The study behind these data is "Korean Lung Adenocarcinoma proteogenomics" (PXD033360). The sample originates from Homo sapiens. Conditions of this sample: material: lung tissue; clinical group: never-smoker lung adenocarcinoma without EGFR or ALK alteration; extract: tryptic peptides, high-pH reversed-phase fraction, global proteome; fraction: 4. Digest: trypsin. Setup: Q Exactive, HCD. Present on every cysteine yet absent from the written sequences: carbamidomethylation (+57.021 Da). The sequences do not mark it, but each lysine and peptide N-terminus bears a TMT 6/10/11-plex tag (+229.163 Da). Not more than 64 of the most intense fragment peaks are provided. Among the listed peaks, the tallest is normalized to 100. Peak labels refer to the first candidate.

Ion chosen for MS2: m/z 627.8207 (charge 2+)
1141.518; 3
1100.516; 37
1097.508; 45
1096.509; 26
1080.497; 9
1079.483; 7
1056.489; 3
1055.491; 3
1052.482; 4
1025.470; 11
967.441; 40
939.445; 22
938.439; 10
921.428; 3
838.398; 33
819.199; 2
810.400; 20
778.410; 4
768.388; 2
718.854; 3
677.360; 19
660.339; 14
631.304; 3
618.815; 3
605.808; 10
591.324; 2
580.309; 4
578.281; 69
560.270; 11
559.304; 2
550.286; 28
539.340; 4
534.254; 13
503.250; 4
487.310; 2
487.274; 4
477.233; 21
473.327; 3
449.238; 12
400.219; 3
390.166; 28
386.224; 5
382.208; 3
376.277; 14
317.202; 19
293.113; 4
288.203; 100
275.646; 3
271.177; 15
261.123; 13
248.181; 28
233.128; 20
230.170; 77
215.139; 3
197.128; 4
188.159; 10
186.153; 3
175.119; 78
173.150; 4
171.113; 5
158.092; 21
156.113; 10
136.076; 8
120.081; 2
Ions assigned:
- 175.12: y1
- 288.20: y2
- 580.31: y4
- 677.36: y5
- 778.41: y6
- 938.44: y7
- 317.20: b1
- 477.23: b2
- 578.28: b3
- 838.40: b5
- 967.44: b6
- 158.09: y1-NH3
- 271.18: y2-NH3
- 400.22: y3-NH3
- 660.34: y5-NH3
- 560.27: b3-H2O
- 449.24: a2
- 550.29: a3
- 810.40: a5
- 939.45: a6
- 618.82: prec-H2O++
- 233.13: internal-PY-CO
- 261.12: internal-PY
- 293.11: internal-YE
- 390.17: internal-PYE
- 503.25: internal-PYEL
- 136.08: imm Y
- 230.17: cleaved tag
Candidate: SCTPYELR
Confidence: high, 99%
Other possibilities: none
Formula: C51[13C]4H88N13[15N]O17S
Monoisotopic mass: 1253.6277 Da
Matched intensity: 70%
Bonds covered: 7 of 7
Taxon: Homo sapiens